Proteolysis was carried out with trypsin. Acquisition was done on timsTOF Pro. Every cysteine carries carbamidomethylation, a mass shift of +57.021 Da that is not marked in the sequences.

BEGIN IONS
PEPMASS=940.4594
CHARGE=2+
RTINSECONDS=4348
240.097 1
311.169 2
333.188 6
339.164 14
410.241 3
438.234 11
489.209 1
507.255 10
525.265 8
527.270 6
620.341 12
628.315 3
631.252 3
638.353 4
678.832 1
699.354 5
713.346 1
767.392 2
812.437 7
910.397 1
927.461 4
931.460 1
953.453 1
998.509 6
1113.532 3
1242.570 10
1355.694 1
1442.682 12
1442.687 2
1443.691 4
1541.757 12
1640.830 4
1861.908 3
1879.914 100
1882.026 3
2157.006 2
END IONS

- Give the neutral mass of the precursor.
  1878.904 Da = 2 × (m/z − 1.00728).

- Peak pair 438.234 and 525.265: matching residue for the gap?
  Peak-to-peak difference 87.031; matches serine (S), residue mass 87.032.

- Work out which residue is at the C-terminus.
  It is lysine (K).

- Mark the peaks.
  1879.914: prec, 339.164: b3, 1541.757: y14, 620.341: b6-H2O, 438.234: b4, 1242.570: y11, 507.255: b5-H2O, 525.265: b5, 812.437: y7, 527.270: y4, 998.509: y9, 333.188: y2, 699.354: y6, 1640.830: y15, 638.353: b6, 927.461: y8, 1113.532: y10, 628.315: y5, 410.241: a4, 767.392: b7, 1442.687: y13, 311.169: a3, 953.453: b9, 931.460: prec-H2O++, 240.097: b2

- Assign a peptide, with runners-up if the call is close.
  (pyro)-QQVVSIEDADLATGHWK (very high, 99%)

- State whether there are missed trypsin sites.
  Zero missed sites.

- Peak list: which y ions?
  y2, y4, y5, y6, y7, y8, y9, y10, y11, y13, y14 and y15.

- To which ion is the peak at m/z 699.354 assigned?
  m/z 699.354: y6, the last 6 residues (ATGHWK), charge 1+.

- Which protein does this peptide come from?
  Thrombospondin-1 (LOC110505508, A0A8C7SQ31, Oncorhynchus mykiss), residues 137 to 153 (shared; other genes: 15).